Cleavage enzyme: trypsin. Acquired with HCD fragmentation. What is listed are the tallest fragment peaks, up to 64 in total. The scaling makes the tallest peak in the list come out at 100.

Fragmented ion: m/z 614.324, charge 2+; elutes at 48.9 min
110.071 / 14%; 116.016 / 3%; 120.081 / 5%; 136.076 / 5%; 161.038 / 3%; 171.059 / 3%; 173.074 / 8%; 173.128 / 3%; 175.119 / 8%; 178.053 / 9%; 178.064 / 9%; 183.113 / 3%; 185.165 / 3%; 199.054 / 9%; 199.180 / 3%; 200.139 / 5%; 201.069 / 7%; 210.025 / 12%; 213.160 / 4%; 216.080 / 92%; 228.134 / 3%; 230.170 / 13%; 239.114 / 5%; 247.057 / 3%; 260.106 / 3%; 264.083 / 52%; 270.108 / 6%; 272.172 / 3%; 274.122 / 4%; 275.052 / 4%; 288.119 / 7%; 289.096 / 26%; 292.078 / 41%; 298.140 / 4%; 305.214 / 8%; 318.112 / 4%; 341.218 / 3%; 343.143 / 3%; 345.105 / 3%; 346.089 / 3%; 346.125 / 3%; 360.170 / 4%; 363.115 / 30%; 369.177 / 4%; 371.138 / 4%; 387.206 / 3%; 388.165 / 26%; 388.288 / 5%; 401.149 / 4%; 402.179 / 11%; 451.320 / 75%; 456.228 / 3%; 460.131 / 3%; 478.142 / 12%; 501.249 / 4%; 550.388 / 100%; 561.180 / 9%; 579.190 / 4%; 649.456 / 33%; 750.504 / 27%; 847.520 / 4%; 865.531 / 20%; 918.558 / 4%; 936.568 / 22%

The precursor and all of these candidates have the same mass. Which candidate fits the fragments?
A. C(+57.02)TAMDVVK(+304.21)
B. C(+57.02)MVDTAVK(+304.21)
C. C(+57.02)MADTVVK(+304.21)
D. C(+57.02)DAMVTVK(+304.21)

Pick C, C(+57.02)MADTVVK(+304.21). b and y ion matches: 4 for A, 4 for B, 10 for C and 4 for D.

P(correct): 99%
Fragment assignments: 451.320 is y1+ | 550.388 is y2+ | 649.456 is y3+ | 750.504 is y4+ | 865.531 is y5+ | 936.568 is y6+ | 292.078 is b2+ | 363.115 is b3+ | 478.142 is b4+ | 579.190 is b5+ | 847.520 is y5-H2O+ | 918.558 is y6-H2O+ | 345.105 is b3-H2O+ | 460.131 is b4-H2O+ | 561.180 is b5-H2O+ | 264.083 is a2+ | 270.108 is ADT-H2O internal | 288.119 is ADT internal | 318.112 is MAD internal | 305.214 is intact tag